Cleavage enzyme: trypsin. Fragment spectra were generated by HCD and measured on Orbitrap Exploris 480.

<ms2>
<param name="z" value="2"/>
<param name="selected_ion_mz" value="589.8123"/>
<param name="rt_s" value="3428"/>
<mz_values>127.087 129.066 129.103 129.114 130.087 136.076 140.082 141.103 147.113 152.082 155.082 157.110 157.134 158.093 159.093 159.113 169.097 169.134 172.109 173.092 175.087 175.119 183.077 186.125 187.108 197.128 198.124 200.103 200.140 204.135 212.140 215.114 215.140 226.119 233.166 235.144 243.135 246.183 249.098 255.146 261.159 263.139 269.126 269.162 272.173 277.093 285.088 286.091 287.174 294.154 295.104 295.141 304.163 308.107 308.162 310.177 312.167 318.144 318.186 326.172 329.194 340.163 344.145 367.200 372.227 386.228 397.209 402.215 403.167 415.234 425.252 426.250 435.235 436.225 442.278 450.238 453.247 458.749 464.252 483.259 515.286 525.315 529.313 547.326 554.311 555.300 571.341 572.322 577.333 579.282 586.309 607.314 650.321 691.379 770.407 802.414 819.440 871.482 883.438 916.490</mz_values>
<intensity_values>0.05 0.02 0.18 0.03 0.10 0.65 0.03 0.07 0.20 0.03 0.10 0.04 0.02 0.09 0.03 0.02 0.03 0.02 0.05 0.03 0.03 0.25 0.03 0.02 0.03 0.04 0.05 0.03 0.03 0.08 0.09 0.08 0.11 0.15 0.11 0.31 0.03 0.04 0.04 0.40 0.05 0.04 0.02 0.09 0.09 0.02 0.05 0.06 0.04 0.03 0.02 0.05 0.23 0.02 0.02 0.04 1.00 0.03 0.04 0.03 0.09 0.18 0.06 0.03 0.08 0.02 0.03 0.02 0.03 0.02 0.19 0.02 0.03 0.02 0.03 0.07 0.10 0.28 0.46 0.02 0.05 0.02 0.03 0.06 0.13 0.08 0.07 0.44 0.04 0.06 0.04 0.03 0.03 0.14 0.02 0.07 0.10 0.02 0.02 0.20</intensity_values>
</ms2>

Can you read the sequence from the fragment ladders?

Neutral precursor mass: 1177.610 Da, from m/z 589.8123 at charge 2+.

Start at 19.018 (water plus a proton) and follow the y series from the C-terminus:
y1 147.113: +128.095 = K
y2 310.177: +163.064 = Y
y3 367.200: +57.023 = G
y4 464.252: +97.052 = P
y5 577.333: +113.081 = L/I
y6 691.379: +114.046 = N
y7 819.440: +128.061 = Q
y8 916.490: +97.050 = P
Gap between the last y ion and the whole peptide (MH+): 262.13 = possibly V + Y

Together the steps give [gap 262.13]PQNLPGYK, with each open stretch written as its mass. L stands for leucine or isoleucine, which have the same mass.

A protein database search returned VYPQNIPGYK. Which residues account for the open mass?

- VY: calculated 262.132, observed 262.13
The whole peptide comes to 1177.613 Da, against 1177.610 measured.

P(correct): 99%
Peaks accounted for:
129.103,y1-18
130.087,y1-17
136.076,imm(Y)
147.113,y1
235.144,a2
263.139,b2
310.177,y2
318.144,int PGY
340.163,int PQN
367.200,y3
450.238,y8-17^2
453.247,int PQNI
458.749,y8^2
464.252,y4
577.333,y5
691.379,y6
802.414,y7-17
819.440,y7
916.490,y8